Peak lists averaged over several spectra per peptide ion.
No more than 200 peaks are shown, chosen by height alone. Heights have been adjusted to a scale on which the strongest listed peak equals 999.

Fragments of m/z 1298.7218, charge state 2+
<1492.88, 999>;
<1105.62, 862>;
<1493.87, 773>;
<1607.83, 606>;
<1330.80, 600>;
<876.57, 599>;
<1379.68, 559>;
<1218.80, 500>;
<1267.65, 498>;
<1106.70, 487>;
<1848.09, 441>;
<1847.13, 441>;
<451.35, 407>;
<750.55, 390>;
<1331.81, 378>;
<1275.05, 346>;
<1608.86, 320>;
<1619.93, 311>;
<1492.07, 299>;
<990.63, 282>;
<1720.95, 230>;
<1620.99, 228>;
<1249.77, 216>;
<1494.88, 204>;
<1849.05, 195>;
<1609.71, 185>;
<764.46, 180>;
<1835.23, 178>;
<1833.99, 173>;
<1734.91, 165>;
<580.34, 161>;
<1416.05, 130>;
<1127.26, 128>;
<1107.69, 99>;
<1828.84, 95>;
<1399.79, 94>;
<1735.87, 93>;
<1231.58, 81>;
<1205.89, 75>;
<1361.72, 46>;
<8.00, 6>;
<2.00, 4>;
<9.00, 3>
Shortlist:
  (itraq8)-LSEELLDLLC(cam)ENLGLEK(itraq8), probability 0.99
Mods: an iTRAQ 8-plex tag on the N-terminus, carbamidomethylation on C10 and an iTRAQ 8-plex tag on K17; Theoretical neutral mass: 2595.4291 Da; Intensity explained: 65%; From protein: 1-aminocyclopropane-1-carboxylate oxidase 4 (ACO4, Q06588); Protein positions: 124-140
Labelled peaks:
451.35	y1
580.34	y2
750.55	y4
876.57	b5
1106.70	y7
1107.69	y7 isotope
1249.77	y8-NH3
1330.80	b9
1331.81	b9 isotope
1361.72	y9-H2O
1379.68	y9
1492.88	y10
1493.87	y10 isotope
1607.83	y11
1608.86	y11 isotope
1619.93	b11
1620.99	b11 isotope
1720.95	y12
1833.99	y13
1847.13	b13
1848.09	b13 isotope

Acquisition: The sample was taken from Arabidopsis thaliana. Precursor fragmentation: CID. MS2 resolution: low (0.5 m/z tolerance).